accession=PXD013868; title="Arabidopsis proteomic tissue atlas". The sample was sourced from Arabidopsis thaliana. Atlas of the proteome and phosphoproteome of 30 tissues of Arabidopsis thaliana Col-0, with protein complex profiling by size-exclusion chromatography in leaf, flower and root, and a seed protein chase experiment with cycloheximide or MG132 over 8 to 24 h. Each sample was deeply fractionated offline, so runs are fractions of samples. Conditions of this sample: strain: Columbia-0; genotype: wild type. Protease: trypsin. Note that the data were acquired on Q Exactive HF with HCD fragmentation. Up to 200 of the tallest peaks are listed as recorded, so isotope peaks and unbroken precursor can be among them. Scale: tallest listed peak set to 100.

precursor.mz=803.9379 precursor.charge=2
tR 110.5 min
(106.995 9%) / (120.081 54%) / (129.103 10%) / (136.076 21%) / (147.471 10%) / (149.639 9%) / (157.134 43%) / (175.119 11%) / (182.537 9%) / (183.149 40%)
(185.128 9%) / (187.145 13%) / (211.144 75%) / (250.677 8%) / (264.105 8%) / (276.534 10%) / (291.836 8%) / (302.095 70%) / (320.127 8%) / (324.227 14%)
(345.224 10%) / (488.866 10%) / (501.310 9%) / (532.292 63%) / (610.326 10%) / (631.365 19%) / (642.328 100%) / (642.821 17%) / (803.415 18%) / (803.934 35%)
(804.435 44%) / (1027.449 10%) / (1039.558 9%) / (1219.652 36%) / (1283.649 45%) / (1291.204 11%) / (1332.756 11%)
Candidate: IPIPM(ox)FDLYGVGLR (confidence 90%)
Formula: C76H119N17O19S | Monoisotopic mass: 1605.8589 Da | Precursor error: +1.5 ppm | Backbone bonds with an ion: 6 of 13 | Residues whose order the peaks leave open: I1-P2, P4-M5, F6-Y9, G10-V11, G12-L13
Peaks accounted for:
* 175.119 = y1
* 345.224 = y3
* 501.310 = y5
* 1039.558 = y9
* 1283.649 = y11
* 642.328 = y11(2+)
* 211.144 = b2
* 324.227 = b3
* 1219.652 = y11-64
* 610.326 = y11-64(2+)
* 183.149 = a2
* 803.934 = parent(2+)
* 120.081 = imm. F
* 136.076 = imm. Y
* 804.435 = parent(2+) 13C